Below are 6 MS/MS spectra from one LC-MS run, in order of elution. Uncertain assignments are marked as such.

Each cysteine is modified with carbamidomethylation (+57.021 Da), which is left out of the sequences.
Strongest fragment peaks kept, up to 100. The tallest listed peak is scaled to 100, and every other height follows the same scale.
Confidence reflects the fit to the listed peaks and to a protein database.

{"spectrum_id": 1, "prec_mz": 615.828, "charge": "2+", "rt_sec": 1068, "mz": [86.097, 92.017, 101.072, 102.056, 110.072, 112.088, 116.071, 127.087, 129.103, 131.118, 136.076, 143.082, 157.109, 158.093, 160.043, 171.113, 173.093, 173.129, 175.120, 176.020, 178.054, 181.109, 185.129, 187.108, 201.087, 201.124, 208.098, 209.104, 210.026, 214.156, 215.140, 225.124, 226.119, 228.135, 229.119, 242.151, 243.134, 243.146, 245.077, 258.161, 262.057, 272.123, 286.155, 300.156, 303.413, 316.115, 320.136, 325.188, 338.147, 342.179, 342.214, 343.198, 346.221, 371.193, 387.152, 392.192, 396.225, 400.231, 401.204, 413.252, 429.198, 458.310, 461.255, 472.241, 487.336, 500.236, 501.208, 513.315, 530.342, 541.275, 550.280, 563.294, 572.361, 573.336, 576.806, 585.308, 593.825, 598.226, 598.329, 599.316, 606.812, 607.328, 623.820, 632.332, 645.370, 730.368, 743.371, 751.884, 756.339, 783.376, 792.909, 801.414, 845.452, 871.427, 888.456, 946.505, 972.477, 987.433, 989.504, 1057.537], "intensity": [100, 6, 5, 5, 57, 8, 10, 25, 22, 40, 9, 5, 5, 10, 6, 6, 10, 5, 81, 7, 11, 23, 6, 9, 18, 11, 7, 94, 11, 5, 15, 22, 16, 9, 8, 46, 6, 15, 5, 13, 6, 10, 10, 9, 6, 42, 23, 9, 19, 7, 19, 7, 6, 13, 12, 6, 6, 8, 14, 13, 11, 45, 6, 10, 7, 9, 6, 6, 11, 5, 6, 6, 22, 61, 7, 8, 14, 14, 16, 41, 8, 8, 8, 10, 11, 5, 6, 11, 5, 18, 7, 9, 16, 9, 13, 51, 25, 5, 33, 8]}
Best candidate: LQTGGEDALK[Carbamyl]R
Estimated confidence: 90%
Lower-ranked matches: none close
Calculated mass: 1229.6364 Da
Share of listed intensity explained: 31%
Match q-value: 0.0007
Observed mass: 1229.641 Da
Order taken from the database: L1-Q2, G4-E6, A8-L9
Matched peaks: 86.10 -> immonium L/I, 175.12 -> y1, 242.15 -> b2, 316.12 -> int. EDA, 989.50 -> y9, 972.48 -> y9-NH3, 225.12 -> b2-NH3, 888.46 -> y8, 530.34 -> y4, 645.37 -> y5, 429.20 -> int. EDAL, 158.09 -> y1-NH3, 325.19 -> b3-H2O, 871.43 -> y8-NH3, 300.16 -> int. DAL, 112.09 -> immonium R-NH3, 343.20 -> b3, 513.32 -> y4-NH3, 550.28 -> y10-H2O^2, 346.22 -> y2, 214.16 -> a2, 157.11 -> y1-H2O, 102.06 -> immonium E, 101.07 -> immonium Q

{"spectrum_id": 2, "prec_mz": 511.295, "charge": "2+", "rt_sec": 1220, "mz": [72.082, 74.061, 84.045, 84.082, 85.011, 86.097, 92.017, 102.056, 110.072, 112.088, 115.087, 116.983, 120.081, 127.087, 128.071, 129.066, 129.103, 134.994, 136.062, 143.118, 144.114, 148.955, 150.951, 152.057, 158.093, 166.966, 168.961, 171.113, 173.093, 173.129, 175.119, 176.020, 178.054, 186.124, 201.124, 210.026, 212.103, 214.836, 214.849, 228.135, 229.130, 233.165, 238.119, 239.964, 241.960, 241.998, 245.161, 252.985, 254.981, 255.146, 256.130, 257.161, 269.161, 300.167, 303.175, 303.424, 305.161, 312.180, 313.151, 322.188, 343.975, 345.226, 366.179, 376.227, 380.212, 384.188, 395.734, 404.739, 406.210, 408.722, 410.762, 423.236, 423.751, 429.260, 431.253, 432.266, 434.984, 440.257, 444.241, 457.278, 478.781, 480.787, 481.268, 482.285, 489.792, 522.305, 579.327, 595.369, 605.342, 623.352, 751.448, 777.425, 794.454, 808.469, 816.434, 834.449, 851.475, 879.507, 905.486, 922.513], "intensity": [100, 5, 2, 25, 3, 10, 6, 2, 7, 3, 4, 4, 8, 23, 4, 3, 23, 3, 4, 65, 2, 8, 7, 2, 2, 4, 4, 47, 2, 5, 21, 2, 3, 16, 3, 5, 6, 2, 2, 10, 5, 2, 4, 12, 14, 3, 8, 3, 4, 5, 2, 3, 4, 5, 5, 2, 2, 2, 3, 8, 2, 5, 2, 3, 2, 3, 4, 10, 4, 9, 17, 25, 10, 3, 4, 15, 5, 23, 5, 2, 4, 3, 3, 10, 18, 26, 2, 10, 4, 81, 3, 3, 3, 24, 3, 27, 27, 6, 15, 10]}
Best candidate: VAGK[Carbamyl]TVTFR
Estimated confidence: 85%
Lower-ranked matches: none close
Calculated mass: 1020.5716 Da
Share of listed intensity explained: 53%
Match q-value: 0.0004
Observed mass: 1020.575 Da
Order taken from the database: none
Matched peaks: 72.08 -> immonium V, 623.35 -> y5, 143.12 -> a2, 171.11 -> b2, 834.45 -> y7-NH3, 851.48 -> y7, 522.31 -> y4, 423.24 -> y3, 175.12 -> y1, 905.49 -> y8-NH3, 922.51 -> y8, 228.14 -> b3, 322.19 -> y2, 120.08 -> immonium F, 173.13 -> int. TV-CO, 229.13 -> int. GK[Carbamyl], 300.17 -> int. AGK[Carbamyl], 74.06 -> immonium T, 303.18 -> y5-H2O^2, 406.21 -> y3-NH3, 605.34 -> y5-H2O, 794.45 -> y6, 201.12 -> int. TV, 777.43 -> y6-NH3, 112.09 -> immonium R-NH3, 129.07 -> int. AG, 158.09 -> y1-NH3, 312.18 -> y5^2, 305.16 -> y2-NH3

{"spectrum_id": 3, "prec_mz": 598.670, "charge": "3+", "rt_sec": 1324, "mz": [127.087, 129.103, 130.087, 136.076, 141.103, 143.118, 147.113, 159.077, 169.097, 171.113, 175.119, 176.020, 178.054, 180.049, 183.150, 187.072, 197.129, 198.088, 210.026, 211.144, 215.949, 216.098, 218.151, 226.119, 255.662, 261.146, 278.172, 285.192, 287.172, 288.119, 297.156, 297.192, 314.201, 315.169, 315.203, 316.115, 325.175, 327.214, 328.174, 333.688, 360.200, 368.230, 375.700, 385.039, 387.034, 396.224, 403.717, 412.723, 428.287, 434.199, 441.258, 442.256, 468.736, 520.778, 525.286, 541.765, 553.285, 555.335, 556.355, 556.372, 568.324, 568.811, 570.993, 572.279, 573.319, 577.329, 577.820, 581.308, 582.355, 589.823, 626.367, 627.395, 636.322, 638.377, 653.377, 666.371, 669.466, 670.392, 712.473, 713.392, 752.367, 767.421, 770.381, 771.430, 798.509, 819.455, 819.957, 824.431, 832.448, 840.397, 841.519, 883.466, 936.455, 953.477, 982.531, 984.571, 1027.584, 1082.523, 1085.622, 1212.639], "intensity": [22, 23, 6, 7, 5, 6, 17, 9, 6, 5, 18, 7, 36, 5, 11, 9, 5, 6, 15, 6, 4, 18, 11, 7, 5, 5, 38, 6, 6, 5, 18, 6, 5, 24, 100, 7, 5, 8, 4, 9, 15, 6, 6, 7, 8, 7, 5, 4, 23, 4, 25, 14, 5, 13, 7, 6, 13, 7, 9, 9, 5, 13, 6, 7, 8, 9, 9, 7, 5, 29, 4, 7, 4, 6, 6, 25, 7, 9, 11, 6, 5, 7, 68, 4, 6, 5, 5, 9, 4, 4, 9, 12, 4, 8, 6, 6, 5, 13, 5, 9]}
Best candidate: IGRNPQTGEEIK[Carbamyl]IPAK
Estimated confidence: 90%
Lower-ranked matches: none close
Calculated mass: 1792.9795 Da
Share of listed intensity explained: 36%
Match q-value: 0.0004
Observed mass: 1792.988 Da
Order taken from the database: I1-G2, P5-Q6, I11-K12
Matched peaks: 315.20 -> y3, 441.26 -> b4, 666.37 -> b6, 129.10 -> y1-H2O, 428.29 -> y4, 147.11 -> y1, 1082.52 -> b10, 712.47 -> y6, 218.15 -> y2, 841.52 -> y7, 824.43 -> b8, 333.69 -> b6^2, 953.48 -> b9, 327.21 -> b3, 316.12 -> int. GEE, 767.42 -> b7, 130.09 -> y1-NH3, 297.19 -> y3-H2O, 638.38 -> a6, 541.77 -> b10^2, 143.12 -> a2, 375.70 -> b7-NH3^2, 171.11 -> b2, 468.74 -> b9-NH3^2, 288.12 -> int. TGE, 261.15 -> b5-NH3^2, 403.72 -> b8-H2O^2, 325.18 -> b6-NH3^2, 1027.58 -> y9, 936.46 -> b9-NH3, 412.72 -> b8^2, 328.17 -> int. GRN, 832.45 -> y15-NH3^2

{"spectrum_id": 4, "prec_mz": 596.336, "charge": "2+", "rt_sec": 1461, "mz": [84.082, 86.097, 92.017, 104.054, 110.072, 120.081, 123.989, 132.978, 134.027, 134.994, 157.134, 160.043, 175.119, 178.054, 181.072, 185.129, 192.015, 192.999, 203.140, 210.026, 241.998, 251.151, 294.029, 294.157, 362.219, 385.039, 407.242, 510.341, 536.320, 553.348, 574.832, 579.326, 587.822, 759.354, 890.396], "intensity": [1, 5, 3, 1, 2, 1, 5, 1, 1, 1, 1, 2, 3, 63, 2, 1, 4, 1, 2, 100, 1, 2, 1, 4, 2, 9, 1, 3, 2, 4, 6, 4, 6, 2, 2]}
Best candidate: no peptide assigned
Observed mass: 1190.657 Da

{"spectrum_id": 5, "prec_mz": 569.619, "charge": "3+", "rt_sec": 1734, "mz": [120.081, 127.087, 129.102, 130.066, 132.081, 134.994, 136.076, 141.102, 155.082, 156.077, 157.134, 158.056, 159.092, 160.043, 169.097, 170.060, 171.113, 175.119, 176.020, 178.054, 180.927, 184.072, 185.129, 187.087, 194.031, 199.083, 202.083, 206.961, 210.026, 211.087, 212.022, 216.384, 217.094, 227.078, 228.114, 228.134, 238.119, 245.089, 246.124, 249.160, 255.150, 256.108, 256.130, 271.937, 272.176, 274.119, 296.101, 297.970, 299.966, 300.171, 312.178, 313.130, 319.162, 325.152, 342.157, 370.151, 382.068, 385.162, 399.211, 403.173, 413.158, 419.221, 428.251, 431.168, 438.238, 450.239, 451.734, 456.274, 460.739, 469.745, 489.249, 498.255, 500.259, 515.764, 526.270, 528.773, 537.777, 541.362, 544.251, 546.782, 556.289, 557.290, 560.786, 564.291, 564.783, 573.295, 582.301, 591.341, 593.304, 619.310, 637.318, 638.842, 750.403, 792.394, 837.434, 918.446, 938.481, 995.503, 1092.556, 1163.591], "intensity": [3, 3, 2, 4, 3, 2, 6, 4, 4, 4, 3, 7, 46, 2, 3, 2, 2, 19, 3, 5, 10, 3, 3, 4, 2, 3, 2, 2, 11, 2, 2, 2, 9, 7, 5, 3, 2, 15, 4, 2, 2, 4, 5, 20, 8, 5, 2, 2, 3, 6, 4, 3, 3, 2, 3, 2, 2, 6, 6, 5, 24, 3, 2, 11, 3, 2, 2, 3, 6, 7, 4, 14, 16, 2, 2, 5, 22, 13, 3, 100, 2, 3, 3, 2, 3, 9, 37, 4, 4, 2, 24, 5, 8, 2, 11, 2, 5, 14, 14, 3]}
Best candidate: [Carbamyl]-GGSWLAPGTSLHTSHR
Estimated confidence: 90%
Lower-ranked matches: none close
Calculated mass: 1705.8285 Da
Share of listed intensity explained: 73%
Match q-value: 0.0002
Observed mass: 1705.835 Da
Order taken from the database: G1-G2
Matched peaks: 546.78 -> y10^2, 159.09 -> immonium W, 582.30 -> y11^2, 413.16 -> b4-H2O, 637.32 -> y5, 537.78 -> y10-H2O^2, 175.12 -> y1, 500.26 -> y4, 245.09 -> b3, 1092.56 -> y10, 498.26 -> y9^2, 995.50 -> y9, 431.17 -> b4, 837.43 -> y7, 573.30 -> y11-H2O^2, 217.09 -> a3, 272.18 -> int. WL-CO, 750.40 -> y6, 158.06 -> b2, 469.75 -> y8^2, 227.08 -> b3-H2O, 399.21 -> y3, 300.17 -> int. WL, 460.74 -> y8-H2O^2, 938.48 -> y8, 403.17 -> a4, 256.13 -> int. PGT, 638.84 -> y12^2, 274.12 -> int. SW, 155.08 -> int. PG, 256.11 -> int. SW-H2O, 141.10 -> int. AP-CO, 593.30 -> int. PGTSLH, 246.12 -> int. SW-CO, 489.25 -> y9-H2O^2, 312.18 -> y2, 419.22 -> y7^2, 169.10 -> int. AP, 157.13 -> int. LA-CO, 544.25 -> b5, 319.16 -> y5^2, 1163.59 -> y11, 127.09 -> int. PG-CO, 185.13 -> int. LA, 619.31 -> y5-H2O, 238.12 -> int. PGT-H2O

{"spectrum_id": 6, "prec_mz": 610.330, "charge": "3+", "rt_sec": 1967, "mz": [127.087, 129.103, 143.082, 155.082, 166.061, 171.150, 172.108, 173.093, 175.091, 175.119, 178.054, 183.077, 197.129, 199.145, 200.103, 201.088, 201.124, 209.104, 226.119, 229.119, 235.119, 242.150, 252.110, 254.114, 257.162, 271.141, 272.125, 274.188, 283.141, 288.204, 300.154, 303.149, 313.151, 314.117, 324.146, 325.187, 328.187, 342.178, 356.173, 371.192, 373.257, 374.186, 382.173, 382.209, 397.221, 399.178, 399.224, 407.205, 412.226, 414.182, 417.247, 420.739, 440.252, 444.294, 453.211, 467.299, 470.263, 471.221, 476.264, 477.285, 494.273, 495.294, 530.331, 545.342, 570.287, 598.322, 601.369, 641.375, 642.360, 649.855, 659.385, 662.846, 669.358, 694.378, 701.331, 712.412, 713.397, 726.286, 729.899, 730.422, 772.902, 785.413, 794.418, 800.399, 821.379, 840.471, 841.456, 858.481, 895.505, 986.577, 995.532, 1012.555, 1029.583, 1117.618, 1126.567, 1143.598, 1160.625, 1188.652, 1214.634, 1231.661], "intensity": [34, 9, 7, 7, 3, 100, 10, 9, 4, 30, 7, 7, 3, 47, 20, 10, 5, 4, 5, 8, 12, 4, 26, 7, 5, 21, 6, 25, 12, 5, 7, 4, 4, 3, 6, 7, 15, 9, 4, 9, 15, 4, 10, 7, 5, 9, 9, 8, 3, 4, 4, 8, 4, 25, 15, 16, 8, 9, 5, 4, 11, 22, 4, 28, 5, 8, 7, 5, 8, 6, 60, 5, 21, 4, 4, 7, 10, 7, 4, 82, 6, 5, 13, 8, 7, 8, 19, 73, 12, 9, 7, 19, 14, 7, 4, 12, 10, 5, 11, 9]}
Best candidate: VVEAAQAMK[Carbamyl]QANTAVVR
Estimated confidence: 90%
Lower-ranked matches: none close
Calculated mass: 1827.9625 Da
Share of listed intensity explained: 67%
Observed mass: 1827.968 Da
Order taken from the database: none
Matched peaks: 171.15 -> a2, 730.42 -> y7, 858.48 -> y8, 659.39 -> y6, 199.15 -> b2, 175.12 -> y1, 545.34 -> y5, 274.19 -> y2, 444.29 -> y4, 669.36 -> b7, 271.14 -> int. AAQ, 200.10 -> int. AQ, 1012.56 -> y9-NH3, 841.46 -> y8-NH3, 373.26 -> y3, 328.19 -> b3, 1029.58 -> y9, 1143.60 -> y10-NH3, 1214.63 -> y11-NH3, 713.40 -> y7-NH3, 1160.63 -> y10, 201.09 -> int. EA, 172.11 -> int. AQ-CO, 371.19 -> int. VEAA, 342.18 -> int. AAQA, 399.22 -> b4, 173.09 -> int. TA, 1231.66 -> y11, 229.12 -> int. VE, 840.47 -> y8-H2O, 598.32 -> b6, 800.40 -> b8, 470.26 -> b5, 642.36 -> y6-NH3, 420.74 -> y8-H2O^2, 183.08 -> int. EA-H2O, 155.08 -> int. TA-H2O, 300.15 -> int. VEA, 712.41 -> y7-H2O, 143.08 -> int. AA, 254.11 -> int. EAA-H2O, 272.13 -> int. EAA, 641.38 -> y6-H2O, 201.12 -> int. VE-CO, 257.16 -> y2-NH3, 374.19 -> int. AMK[Carbamyl], 303.15 -> int. MK[Carbamyl]

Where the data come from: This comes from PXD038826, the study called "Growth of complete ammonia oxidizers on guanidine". The biological material was derived from Candidatus Nitrospira inopinata. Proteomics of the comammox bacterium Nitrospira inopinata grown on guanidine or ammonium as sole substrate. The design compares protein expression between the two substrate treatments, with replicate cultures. Digest: trypsin. Instrument: Q Exactive HF (fragmentation by HCD).